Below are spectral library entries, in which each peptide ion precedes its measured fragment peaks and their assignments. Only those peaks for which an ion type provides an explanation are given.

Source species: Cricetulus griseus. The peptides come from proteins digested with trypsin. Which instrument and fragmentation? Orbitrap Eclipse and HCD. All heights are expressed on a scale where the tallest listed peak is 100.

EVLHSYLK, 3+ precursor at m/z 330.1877
102.055(16) a1
110.072(81) immonium H
129.103(94) y1-H2O
130.087(57) y1-NH3
136.076(27) immonium Y
147.113(71) y1
201.124(46) a2
211.108(8) b2-H2O
242.187(7) y2-H2O
260.197(35) y2
315.175(23) y5-H2O(2+)
320.172(10) internal-LHS-H2O
324.180(100) y5(2+)
338.183(19) internal-LHS
370.152(10) internal-HSY-H2O
371.717(10) y6-H2O(2+)
380.723(28) y6(2+)
388.163(28) internal-HSY
423.261(13) y3
461.252(8) b4-H2O
501.246(26) internal-LHSY
510.293(52) y4
548.285(6) b5-H2O
629.341(9) y5-H2O
647.352(26) y5
Confidence: 99%

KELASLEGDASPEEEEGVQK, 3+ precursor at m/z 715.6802
256.129(90) internal-ASP
258.145(10) b2
371.230(20) b3
431.262(12) y4
442.267(11) b4
522.747(100) y9(2+)
551.273(10) b11(2+)
560.305(10) y5
566.262(15) y10(2+)
642.383(13) b6
689.346(15) y6
818.389(20) y7
943.473(31) b9
947.432(21) y8
1014.510(27) b10
1044.485(90) y9
1083.532(12) b11-H2O
1101.541(39) b11
1131.516(16) y10
Confidence: 99%

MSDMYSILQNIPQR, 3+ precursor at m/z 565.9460
173.128(11) internal-SI-CO
175.119(23) y1
183.112(5) internal-SI-H2O
199.180(7) internal-IL-CO
200.619(9) y3(2+)
201.123(19) internal-SI
226.119(7) internal-PQ
227.176(6) internal-IL
242.150(14) internal-LQ
334.107(14) b3
356.193(7) internal-LQN
383.205(9) y3-NH3
400.231(100) y3
513.315(15) y4
627.358(55) y5
697.232(8) b6-H2O
715.244(7) b6
738.390(18) y6-NH3
755.416(44) y6
810.316(10) b7-H2O
851.474(5) y7-NH3
868.499(18) y7
Confidence: 99%